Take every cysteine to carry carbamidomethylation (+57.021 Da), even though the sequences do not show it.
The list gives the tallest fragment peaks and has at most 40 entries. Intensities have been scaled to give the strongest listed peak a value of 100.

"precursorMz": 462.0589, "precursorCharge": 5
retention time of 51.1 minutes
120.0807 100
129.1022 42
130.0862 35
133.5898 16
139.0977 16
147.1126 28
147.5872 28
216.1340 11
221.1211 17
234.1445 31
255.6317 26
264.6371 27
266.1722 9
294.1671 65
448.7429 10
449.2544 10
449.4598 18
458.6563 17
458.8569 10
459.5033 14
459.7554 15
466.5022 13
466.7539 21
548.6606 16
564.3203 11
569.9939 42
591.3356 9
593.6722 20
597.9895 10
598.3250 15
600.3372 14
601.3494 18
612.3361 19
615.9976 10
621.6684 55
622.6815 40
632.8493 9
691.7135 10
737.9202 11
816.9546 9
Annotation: 147.11 [y1 +K] | 234.14 [y2 +S] | 569.99 [y15+++] | 593.67 [y16+++ +A] | 622.68 [y17+++ +S] | 294.17 [b2 +RH] | 147.59 [b2++] | 221.12 [b3++ +F] | 264.64 [b4++ +S] | 449.25 [b11+++] | 597.99 [b15+++] | 621.67 [b16+++ +A] | 691.71 [b18+++ +PL] | 129.10 [y1-H2O] | 130.09 [y1-NH3] | 216.13 [y2-H2O] | 255.63 [b4-H2O++] | 266.17 [a2] | 458.66 [prec-NH3^5] | 591.34 [PSHIR internal] | 120.08 [imm F] | 458.86 [prec-NH3^5 13C] | 598.33 [b15+++ 13C]
Possible sequences:
- RHFSAPSHIRRVLM(ox)SAPLSK	90%
Mods: oxidation on M14
Formula: C101H168N34O26S
Monoisotopic mass: 2305.2590 Da
Error: -0.4 ppm
Bonds covered: 9 of 19

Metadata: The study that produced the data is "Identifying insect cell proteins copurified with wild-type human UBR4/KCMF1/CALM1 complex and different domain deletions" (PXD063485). The sample was sourced from Trichoplusia ni. Conditions of this sample: strain: High Five cells; material: purified recombinant human UBR4/KCMF1/CALM1 complex with copurified insect proteins; extract: HisTrap affinity and size-exclusion purification. The proteins had been digested by trypsin. Setup: Orbitrap Exploris 480, HCD.